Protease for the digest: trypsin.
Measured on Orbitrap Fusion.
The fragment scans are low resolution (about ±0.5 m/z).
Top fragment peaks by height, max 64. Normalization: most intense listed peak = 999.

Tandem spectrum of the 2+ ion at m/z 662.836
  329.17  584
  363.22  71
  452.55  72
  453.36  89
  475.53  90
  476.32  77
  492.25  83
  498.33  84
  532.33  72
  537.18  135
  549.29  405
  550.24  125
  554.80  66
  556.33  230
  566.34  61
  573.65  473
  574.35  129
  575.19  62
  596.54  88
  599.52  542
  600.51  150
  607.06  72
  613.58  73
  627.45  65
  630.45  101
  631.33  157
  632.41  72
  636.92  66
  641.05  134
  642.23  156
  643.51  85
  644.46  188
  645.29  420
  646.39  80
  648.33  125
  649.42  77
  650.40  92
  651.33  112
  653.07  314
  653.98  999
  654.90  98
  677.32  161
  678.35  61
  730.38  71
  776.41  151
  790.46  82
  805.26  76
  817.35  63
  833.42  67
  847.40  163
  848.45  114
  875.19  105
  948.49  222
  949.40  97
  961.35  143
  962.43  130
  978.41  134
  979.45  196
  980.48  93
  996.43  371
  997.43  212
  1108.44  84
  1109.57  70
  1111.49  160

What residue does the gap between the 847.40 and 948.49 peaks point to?
The distance between the peaks is 101.09, which fits the residue mass of threonine (T), 101.05.

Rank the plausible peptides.
1. VNYTGLQGYPGR: 99%

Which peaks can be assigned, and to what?
- 329.17: y3
- 492.25: y4
- 549.29: y5
- 677.32: y6
- 790.46: y7
- 847.40: y8
- 948.49: y9
- 1111.49: y10
- 556.33: y10²⁺
- 648.33: b6
- 776.41: b7
- 833.42: b8
- 996.43: b9
- 532.33: y5-NH3
- 631.33: b6-NH3
- 978.41: b9-H2O
- 979.45: b9-NH3
- 653.98: prec-H2O²⁺
- 550.24: y5 M+1
- 632.41: b6-NH3 M+1
- 678.35: y6 M+1
- 848.45: y8 M+1
- 949.40: y9 M+1
- 980.48: b9-NH3 M+1
- 997.43: b9 M+1

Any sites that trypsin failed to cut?
Zero missed sites.

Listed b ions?
b6, b7, b8 and b9.

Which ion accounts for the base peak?
m/z 653.98 = prec-H2O²⁺; the whole peptide after loss of water.

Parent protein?
Cystathionine beta-lyase, chloroplastic (KP509_12G044700, A0A8T2TIM7), residues 345 to 356.